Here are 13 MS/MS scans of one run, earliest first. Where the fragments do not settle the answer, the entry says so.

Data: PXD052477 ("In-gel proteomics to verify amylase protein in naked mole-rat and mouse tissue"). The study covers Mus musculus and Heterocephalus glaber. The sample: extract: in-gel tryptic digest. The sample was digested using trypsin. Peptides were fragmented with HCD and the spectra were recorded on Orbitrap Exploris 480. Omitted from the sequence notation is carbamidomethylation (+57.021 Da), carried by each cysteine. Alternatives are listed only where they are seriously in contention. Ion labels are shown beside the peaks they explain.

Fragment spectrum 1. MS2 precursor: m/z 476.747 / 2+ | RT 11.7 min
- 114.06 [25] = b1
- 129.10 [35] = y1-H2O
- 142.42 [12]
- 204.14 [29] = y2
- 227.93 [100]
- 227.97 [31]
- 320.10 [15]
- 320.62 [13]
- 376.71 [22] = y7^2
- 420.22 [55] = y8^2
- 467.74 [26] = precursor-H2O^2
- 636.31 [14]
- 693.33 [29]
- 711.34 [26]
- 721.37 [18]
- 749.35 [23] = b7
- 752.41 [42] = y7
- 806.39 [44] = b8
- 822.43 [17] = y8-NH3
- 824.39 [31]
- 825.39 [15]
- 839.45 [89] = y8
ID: [+42.0106]-ASGTRYAGK
Confidence: 0.65
Other contenders: none in contention

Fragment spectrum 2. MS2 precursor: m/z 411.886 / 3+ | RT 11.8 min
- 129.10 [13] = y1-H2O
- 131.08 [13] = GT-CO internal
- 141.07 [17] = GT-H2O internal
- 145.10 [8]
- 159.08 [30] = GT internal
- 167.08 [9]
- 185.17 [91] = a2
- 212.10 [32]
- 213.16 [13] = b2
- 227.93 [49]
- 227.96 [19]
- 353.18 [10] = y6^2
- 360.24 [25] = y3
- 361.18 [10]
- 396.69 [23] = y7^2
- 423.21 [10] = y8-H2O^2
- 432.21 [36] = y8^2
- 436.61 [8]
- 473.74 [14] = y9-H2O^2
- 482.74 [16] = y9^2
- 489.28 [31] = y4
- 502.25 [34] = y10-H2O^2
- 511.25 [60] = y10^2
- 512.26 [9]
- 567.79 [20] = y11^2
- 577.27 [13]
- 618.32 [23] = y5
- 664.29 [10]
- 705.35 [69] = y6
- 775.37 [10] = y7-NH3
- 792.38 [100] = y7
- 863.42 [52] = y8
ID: VLGTASSEEGRK
Confidence: 0.99
Other contenders: none in contention
Monoisotopic mass: 1232.6361 Da; Backbone bonds with an ion: 9 of 11

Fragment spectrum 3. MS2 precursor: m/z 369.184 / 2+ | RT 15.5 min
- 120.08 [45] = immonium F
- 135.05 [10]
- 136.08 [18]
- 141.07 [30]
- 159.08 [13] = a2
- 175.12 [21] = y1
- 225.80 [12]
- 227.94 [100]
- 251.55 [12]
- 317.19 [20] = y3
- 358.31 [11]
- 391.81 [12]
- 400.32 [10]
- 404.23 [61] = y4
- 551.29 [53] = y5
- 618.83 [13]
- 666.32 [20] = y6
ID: ADFSAAR
Confidence: 0.95
Other contenders: none in contention
Monoisotopic mass: 736.3504 Da; Backbone bonds with an ion: 5 of 6

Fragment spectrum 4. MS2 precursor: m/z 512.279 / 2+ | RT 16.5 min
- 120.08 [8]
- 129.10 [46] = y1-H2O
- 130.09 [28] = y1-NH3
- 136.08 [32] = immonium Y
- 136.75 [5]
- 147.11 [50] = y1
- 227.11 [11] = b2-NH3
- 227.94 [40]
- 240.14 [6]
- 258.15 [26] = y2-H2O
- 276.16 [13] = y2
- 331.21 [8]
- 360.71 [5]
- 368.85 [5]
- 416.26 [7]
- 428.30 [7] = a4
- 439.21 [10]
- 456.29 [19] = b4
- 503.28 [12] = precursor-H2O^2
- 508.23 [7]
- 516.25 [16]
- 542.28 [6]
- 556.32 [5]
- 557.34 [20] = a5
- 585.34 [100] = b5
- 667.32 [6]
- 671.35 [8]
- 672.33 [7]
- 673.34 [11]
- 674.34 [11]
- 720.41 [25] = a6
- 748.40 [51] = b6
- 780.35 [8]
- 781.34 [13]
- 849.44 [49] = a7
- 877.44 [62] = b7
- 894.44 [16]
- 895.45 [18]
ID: SRIVEYEK
Confidence: 0.90
Other contenders: none in contention
Monoisotopic mass: 1022.5397 Da; Backbone bonds with an ion: 4 of 7

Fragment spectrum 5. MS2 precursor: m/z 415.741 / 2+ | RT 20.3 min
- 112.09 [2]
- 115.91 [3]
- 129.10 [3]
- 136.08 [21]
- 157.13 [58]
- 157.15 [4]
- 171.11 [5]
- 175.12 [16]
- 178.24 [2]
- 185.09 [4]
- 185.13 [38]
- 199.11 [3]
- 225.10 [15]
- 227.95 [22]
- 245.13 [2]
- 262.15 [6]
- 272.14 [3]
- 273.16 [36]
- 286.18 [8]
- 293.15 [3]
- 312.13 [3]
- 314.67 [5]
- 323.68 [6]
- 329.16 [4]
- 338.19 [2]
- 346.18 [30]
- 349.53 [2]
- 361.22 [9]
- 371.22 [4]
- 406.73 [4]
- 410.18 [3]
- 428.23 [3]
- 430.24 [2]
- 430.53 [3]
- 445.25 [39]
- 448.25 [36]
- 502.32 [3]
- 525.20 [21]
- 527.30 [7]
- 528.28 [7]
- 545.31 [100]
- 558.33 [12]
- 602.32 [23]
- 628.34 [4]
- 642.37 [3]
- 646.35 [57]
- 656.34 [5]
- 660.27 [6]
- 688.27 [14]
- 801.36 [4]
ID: unidentified

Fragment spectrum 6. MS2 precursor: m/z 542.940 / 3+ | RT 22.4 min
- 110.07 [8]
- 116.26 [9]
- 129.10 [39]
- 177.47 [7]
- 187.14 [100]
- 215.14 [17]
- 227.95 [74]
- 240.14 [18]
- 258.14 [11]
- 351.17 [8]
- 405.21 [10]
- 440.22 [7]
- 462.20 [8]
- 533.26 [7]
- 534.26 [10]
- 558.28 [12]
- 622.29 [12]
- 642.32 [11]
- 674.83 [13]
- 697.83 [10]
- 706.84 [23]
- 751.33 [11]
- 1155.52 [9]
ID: no peptide assigned

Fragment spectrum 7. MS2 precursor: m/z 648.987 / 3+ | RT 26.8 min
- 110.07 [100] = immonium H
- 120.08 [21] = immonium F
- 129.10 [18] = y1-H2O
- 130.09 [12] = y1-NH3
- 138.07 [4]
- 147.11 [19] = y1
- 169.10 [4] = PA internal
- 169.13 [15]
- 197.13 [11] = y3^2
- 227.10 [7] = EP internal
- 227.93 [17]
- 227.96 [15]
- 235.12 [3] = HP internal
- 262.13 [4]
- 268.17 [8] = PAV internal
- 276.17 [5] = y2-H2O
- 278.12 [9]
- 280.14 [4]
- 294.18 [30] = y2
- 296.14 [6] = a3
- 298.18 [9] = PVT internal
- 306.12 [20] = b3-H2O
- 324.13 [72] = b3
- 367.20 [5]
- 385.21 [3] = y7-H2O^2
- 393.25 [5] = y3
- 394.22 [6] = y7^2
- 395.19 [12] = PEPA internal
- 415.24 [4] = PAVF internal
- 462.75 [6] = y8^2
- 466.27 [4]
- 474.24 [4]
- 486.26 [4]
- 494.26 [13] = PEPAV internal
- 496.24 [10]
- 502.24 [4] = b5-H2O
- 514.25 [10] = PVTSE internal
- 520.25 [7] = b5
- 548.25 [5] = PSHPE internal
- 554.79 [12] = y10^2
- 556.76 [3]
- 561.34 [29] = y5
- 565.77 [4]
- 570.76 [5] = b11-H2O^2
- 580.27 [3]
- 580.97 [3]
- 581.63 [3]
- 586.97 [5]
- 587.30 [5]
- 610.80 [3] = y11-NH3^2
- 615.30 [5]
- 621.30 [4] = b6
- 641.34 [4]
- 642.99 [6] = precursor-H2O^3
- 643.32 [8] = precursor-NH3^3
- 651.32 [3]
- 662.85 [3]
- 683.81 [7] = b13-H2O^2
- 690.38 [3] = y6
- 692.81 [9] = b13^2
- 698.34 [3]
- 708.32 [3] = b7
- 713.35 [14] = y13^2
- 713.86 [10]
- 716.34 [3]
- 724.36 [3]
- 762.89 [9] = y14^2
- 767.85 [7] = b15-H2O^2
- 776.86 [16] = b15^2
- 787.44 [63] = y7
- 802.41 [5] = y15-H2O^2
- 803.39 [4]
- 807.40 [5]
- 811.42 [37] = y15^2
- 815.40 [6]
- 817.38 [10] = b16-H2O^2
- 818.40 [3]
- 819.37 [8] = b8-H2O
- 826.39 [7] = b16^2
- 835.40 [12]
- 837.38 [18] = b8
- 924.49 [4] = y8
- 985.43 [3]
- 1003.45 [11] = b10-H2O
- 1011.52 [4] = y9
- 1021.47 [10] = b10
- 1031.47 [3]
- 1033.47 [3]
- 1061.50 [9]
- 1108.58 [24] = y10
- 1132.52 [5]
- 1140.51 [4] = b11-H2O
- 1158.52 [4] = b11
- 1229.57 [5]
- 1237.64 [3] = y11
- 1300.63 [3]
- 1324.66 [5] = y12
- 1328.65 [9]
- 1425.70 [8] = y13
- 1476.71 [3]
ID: EGHPVTSEPSHPEPAVFK
Confidence: 0.99
Other contenders: none in contention
Monoisotopic mass: 1943.9377 Da; Backbone bonds with an ion: 14 of 17

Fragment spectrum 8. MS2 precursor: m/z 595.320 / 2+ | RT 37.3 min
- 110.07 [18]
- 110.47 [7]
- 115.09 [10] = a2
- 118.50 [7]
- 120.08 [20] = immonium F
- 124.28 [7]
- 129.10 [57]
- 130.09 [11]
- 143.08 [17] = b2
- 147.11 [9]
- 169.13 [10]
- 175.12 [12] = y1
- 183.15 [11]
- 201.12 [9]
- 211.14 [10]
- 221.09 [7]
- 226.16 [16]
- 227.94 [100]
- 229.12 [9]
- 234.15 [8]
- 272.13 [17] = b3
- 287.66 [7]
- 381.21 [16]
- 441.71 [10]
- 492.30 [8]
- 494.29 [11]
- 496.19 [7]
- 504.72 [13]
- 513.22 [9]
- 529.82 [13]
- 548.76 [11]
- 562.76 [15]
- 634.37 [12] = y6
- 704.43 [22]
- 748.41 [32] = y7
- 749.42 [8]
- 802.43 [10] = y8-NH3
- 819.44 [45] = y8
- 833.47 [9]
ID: AAEVANAAGFIR
Confidence: 0.98
Other contenders: none in contention
Monoisotopic mass: 1188.6251 Da; Backbone bonds with an ion: 6 of 11

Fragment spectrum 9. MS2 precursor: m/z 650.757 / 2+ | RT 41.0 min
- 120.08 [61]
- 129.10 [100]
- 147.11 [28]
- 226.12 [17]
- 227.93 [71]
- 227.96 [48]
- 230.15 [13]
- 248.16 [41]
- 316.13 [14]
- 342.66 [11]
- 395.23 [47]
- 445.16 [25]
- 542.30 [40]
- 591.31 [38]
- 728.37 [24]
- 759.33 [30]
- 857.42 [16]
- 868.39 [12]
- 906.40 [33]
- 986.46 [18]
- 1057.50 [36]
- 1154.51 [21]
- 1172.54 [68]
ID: none found

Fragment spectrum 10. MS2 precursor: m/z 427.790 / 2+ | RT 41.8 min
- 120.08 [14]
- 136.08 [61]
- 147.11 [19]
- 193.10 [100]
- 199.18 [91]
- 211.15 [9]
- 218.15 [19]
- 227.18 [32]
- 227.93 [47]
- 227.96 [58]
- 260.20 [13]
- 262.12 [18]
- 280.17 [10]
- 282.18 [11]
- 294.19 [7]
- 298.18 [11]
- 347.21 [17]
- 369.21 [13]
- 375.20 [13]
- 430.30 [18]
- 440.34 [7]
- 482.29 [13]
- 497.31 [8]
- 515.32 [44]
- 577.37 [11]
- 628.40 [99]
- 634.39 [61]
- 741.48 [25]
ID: no confident match

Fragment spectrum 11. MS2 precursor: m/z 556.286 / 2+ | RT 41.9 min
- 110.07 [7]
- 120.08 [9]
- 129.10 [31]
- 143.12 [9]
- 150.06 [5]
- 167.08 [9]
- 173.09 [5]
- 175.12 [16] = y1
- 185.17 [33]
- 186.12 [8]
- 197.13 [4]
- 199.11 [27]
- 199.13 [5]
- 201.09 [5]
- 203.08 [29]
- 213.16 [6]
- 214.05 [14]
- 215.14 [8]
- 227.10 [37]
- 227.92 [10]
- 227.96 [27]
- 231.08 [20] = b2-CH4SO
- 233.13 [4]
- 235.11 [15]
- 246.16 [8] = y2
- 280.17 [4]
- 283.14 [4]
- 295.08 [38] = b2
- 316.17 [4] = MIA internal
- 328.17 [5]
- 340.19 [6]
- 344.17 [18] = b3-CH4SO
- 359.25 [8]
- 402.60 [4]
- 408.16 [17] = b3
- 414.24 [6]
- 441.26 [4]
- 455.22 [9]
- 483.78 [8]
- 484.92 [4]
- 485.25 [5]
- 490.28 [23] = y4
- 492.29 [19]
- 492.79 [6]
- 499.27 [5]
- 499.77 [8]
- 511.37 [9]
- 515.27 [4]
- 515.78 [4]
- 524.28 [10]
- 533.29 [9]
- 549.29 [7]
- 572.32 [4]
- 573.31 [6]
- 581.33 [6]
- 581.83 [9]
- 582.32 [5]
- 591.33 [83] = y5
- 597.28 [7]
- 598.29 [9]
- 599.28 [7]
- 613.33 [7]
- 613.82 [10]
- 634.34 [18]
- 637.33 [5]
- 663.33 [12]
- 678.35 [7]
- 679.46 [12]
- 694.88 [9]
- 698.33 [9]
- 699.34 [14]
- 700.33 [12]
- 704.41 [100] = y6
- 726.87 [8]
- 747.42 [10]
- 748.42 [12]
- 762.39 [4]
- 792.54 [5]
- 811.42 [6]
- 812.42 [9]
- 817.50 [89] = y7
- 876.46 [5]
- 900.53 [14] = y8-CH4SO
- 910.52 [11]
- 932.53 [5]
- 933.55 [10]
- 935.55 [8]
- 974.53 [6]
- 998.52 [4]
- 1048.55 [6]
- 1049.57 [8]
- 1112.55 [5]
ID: M[+15.9949]M[+15.9949]LLTMIAR
Confidence: 0.99
Other contenders: none in contention
Monoisotopic mass: 1110.5599 Da; Backbone bonds with an ion: 6 of 8

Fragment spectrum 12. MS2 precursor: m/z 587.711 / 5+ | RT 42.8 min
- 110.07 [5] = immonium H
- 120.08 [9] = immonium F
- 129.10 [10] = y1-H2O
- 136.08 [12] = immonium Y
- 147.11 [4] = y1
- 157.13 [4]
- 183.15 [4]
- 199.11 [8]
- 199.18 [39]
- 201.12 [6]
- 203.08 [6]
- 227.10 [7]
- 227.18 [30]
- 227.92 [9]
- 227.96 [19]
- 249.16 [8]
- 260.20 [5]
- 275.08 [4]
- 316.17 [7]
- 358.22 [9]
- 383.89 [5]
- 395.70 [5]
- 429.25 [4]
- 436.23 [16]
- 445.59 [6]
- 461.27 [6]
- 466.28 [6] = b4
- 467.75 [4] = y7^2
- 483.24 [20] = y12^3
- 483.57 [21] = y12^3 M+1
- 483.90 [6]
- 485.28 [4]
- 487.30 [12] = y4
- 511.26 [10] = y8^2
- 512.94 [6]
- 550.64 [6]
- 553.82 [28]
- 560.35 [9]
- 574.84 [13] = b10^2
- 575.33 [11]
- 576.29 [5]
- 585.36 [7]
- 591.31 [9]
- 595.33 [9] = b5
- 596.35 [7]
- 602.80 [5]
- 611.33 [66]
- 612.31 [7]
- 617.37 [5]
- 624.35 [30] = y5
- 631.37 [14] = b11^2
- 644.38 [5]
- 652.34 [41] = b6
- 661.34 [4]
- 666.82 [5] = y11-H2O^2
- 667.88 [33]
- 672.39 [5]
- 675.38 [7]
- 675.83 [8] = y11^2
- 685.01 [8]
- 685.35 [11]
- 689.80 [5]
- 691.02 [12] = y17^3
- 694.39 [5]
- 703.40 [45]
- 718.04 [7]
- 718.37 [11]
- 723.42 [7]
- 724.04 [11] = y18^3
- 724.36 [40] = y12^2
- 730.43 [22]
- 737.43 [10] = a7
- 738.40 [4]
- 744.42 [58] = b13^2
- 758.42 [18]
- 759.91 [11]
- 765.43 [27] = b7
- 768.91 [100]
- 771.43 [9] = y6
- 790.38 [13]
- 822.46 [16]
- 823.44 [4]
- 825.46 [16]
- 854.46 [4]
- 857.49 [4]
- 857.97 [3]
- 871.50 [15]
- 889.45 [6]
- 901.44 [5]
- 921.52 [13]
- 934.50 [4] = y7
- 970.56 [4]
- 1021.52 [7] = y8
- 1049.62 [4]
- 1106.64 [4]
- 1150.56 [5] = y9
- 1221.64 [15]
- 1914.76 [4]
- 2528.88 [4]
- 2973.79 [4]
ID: [-17.0265]-QVRVEGLVQRLPEPEAESYFHSRPK
Confidence: 0.99
Other contenders: none in contention
Monoisotopic mass: 2933.5148 Da; Backbone bonds with an ion: 16 of 24

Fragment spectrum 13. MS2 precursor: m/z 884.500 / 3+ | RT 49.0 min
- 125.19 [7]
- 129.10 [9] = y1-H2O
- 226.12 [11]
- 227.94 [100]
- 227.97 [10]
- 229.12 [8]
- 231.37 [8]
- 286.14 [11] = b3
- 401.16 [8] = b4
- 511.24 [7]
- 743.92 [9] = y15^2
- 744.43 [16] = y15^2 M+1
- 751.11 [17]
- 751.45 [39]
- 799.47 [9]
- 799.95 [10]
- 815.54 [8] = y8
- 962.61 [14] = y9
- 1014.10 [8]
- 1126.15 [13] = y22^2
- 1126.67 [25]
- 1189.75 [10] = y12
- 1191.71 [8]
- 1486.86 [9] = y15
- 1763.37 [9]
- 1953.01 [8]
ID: DGIDPQGLLKQPEAGGIFKITGLGVK
Confidence: 0.60
Other contenders: none in contention